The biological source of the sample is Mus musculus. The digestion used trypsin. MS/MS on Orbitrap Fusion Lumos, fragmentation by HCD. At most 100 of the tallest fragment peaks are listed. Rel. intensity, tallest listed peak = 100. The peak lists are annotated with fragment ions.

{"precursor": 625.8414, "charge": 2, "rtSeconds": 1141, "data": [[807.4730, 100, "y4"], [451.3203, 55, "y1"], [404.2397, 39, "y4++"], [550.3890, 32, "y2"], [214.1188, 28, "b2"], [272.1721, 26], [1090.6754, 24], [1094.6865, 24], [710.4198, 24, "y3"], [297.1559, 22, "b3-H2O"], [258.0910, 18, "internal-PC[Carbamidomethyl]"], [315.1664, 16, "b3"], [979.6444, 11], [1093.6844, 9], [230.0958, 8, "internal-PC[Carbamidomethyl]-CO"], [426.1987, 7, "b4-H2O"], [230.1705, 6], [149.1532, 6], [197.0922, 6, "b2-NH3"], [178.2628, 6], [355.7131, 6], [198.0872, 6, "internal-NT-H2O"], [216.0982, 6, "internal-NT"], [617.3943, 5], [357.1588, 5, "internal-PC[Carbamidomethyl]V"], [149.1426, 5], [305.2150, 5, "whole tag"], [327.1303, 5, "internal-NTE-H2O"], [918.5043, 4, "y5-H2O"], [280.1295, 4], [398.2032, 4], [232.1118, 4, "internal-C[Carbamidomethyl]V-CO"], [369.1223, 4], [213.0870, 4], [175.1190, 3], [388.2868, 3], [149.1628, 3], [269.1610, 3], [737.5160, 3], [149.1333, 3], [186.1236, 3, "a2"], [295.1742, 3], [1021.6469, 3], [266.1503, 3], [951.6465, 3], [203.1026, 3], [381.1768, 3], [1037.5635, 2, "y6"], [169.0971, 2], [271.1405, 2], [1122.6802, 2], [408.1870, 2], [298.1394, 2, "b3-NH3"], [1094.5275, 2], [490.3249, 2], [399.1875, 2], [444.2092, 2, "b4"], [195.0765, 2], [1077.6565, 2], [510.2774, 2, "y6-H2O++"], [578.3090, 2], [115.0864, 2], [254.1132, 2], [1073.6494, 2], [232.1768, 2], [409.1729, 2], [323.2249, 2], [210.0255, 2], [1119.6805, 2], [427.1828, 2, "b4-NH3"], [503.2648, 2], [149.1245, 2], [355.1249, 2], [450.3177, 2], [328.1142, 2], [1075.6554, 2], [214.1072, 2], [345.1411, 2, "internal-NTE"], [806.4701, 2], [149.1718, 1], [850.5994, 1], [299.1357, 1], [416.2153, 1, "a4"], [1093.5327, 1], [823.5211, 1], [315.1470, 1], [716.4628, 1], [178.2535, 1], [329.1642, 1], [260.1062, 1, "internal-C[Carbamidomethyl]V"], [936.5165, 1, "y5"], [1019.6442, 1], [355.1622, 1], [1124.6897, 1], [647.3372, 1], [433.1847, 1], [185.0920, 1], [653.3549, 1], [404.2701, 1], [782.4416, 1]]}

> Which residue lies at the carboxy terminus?
Lysine [K].

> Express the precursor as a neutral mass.
Mass (neutral) 1249.668 Da, computed as (m/z − 1.00728) × 2.

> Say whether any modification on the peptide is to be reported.
Reportable modification: yes; carbamidomethylation on C6 and a TMTpro tag on K8.

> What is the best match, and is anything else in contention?
VNTEPC[Carbamidomethyl]VK[TMTpro] (99%)

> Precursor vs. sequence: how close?
From the calculated m/z, 625.8403, an error of +1.7 ppm follows.

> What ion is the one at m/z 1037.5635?
m/z 1037.5635 = y6; the last 6 residues (TEPCVK), charge 1+.